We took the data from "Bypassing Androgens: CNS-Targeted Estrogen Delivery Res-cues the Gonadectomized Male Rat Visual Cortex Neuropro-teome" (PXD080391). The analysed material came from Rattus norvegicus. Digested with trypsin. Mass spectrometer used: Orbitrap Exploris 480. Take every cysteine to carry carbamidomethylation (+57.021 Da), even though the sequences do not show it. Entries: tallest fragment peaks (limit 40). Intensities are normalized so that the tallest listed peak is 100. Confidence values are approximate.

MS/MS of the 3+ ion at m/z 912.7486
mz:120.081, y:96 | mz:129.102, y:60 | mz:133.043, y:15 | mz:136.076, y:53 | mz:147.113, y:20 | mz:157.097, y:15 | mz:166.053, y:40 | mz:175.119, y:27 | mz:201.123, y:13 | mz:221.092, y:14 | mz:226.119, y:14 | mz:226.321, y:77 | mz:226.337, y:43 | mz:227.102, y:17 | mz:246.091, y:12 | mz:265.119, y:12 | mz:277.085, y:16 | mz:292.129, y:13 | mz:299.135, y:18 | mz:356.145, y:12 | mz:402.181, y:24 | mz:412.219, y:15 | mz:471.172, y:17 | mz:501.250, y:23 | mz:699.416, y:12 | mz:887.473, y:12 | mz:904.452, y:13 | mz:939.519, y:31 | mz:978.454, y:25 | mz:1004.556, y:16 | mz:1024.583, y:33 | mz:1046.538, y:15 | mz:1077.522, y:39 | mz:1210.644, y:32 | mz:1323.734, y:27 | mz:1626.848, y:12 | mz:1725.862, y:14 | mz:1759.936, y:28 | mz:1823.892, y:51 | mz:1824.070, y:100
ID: YGAFVKPAAVTVGDFPEEDYGLDEM[+15.9949]
Assignment confidence: 60%
Competing matches: anything else (confidence 40%)
Neutral mass: 2735.224 Da
Ion assignments:
| m/z | ion |
|---|---|
| 120.081 | imm(F) |
| 136.076 | imm(Y) |
| 166.053 | y(1) |
| 221.092 | b(2) |
| 277.085 | y(2)-H2O |
| 292.129 | b(3) |
| 356.145 | int PEE |
| 471.172 | int PEED |
| 887.473 | b(9)-H2O |
| 1004.556 | b(10) |